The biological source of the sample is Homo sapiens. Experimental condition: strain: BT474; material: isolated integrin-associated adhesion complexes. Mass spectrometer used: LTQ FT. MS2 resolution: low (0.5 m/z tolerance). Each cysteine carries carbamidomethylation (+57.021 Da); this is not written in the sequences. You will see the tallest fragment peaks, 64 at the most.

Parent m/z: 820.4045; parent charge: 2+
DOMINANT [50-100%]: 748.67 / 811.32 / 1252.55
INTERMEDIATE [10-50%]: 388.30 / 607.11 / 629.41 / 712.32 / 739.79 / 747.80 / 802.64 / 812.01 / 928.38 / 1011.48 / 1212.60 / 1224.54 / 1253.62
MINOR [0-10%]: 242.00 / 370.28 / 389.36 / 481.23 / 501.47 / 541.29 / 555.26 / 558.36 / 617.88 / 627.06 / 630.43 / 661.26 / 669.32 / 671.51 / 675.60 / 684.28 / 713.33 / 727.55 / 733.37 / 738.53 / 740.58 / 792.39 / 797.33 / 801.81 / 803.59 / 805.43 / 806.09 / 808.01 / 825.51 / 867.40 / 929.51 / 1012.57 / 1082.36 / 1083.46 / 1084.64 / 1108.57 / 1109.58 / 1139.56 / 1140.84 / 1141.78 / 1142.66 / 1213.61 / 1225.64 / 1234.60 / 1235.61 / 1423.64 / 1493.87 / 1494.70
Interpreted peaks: y4+ at 388.30; y6+ +GL at 558.36; y7+ +A at 629.41; y10+ +P(ox)GE at 928.38; y11+ +R at 1084.64; y13+ +AG at 1212.60; y13++ at 607.11; y14++ +E at 671.51; y16++ +PG at 748.67; b3+ +GSP at 242.00; b8+ at 712.32; b9+ +P(ox) at 825.51; b11+ +GE at 1011.48; b12+ +A at 1082.36; b13+ +G at 1139.56; b14+ +L at 1252.55; y4-H2O+ at 370.28; y6-NH3+ at 541.29; b6-H2O+ at 481.23; b14-H2O+ at 1234.60; b17-H2O++ at 738.53; a8+ at 684.28; a14+ at 1224.54; precursor-H2O++ at 811.32; y4+ isotope at 389.36; y7+ isotope at 630.43; b8+ isotope at 713.33; y10+ isotope at 929.51; b11+ isotope at 1012.57; b12+ isotope at 1083.46; y13+ isotope at 1213.61; b14+ isotope at 1253.62
Match: GSPGEAGRP(ox)GEAGLP(ox)GAK [0.99]
Modified residues: oxidation on P9 and oxidation on P15; Formula: C67H110N22O26; Mass error: -1.0 ppm; Protein: Collagen alpha-1(I) chain (COL1A1, P02452); Location: 521-538; Order not fixed by the main ion series: G1-S2, A6-G7, G10-E11, P15-K18